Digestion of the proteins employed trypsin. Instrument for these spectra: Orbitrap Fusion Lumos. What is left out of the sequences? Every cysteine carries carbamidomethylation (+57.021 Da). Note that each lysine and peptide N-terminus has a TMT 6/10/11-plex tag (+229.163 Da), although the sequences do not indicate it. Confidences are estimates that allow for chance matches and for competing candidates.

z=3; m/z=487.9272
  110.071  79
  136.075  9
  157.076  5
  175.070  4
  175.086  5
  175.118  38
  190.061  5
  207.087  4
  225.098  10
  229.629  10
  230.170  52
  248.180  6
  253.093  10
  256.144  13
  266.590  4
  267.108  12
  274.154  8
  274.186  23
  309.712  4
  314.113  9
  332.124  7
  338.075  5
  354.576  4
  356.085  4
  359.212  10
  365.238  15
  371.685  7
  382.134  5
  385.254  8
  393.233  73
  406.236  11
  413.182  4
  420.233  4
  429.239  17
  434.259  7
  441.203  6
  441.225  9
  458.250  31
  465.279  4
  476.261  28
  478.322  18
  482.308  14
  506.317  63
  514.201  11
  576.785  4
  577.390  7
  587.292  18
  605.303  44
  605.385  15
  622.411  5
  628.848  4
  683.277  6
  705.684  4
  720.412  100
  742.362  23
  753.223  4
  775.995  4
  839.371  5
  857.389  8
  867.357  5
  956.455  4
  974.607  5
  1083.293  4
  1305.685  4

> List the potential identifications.
YLVDHEW(ox)VR (confidence 0.90)

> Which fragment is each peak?
  720.412 b4
  110.071 immonium H
  393.233 b1
  506.317 b2
  230.170 cleaved tag
  605.303 y4
  175.118 y1
  458.250 y3-H2O
  476.261 y3
  274.186 y2
  742.362 y5
  587.292 y4-H2O
  478.322 a2
  429.239 b5++
  365.238 a1
  605.385 b3
  267.108 int HE
  253.093 int DH
  225.098 int DH-CO
  136.075 immonium Y
  314.113 int EW(ox)-H2O
  857.389 y6
  371.685 y5++
  332.124 int EW(ox)
  577.390 a3
  382.134 int DHE
  839.371 y6-H2O
  956.455 y7
  420.233 b5-H2O++

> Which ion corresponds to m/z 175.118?
m/z 175.118 = y1; the last residue (R), charge 1+.